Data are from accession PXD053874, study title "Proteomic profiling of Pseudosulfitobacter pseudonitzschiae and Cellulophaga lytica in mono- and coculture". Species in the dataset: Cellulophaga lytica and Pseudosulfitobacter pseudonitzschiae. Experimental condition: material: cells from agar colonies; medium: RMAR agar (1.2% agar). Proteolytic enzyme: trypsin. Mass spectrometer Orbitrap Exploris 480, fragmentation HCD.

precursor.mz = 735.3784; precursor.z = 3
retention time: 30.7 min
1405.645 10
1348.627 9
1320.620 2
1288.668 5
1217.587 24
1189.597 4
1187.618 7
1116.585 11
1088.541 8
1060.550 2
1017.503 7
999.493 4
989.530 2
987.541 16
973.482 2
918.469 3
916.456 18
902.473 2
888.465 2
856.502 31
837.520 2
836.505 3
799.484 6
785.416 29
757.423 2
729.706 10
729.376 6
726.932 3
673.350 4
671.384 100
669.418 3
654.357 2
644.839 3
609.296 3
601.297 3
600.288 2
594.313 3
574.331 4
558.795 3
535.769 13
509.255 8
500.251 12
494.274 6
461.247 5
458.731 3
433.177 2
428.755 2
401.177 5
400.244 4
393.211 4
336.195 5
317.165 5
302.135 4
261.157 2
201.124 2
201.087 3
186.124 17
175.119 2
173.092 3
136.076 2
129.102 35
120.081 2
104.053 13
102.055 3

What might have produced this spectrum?
REDLSALMTAEMGKPIAQSR
Estimated probability: 99%
Close rivals: none

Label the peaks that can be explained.
* 102.06 = immonium E
* 104.05 = immonium M
* 173.09 = TA internal
* 175.12 = y1
* 186.12 = GK internal
* 201.09 = AE internal
* 201.12 = LS internal
* 302.14 = TAE internal
* 317.17 = MGK internal
* 336.20 = y6++
* 393.21 = b7++
* 400.24 = y7++
* 401.18 = b3
* 428.76 = y8++
* 433.18 = MTAE internal
* 458.73 = b8++
* 461.25 = y4
* 494.27 = y9++
* 500.25 = b9-H2O++
* 509.26 = b9++
* 535.77 = b10-H2O++
* 558.80 = y10++
* 574.33 = y5
* 594.31 = y11++
* 600.29 = b11-H2O++
* 601.30 = b5
* 609.30 = b11++
* 644.84 = y12++
* 654.36 = y6-NH3
* 671.38 = y6
* 729.38 = prec-H2O+++
* 729.71 = prec-NH3+++
* 757.42 = a7
* 785.42 = b7
* 799.48 = y7
* 856.50 = y8
* 888.47 = a8
* 902.47 = y17++
* 916.46 = b8
* 987.54 = y9
* 999.49 = b9-H2O
* 1017.50 = b9
* 1060.55 = a10
* 1088.54 = b10
* 1116.59 = y10
* 1187.62 = y11
* 1189.60 = a11
* 1217.59 = b11
* 1288.67 = y12
* 1348.63 = b12
* 1405.65 = b13

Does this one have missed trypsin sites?
Missed cleavage count: 1; located after R1.

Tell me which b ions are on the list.
b3, b5, b7, b8, b9, b10, b11, b12 and b13.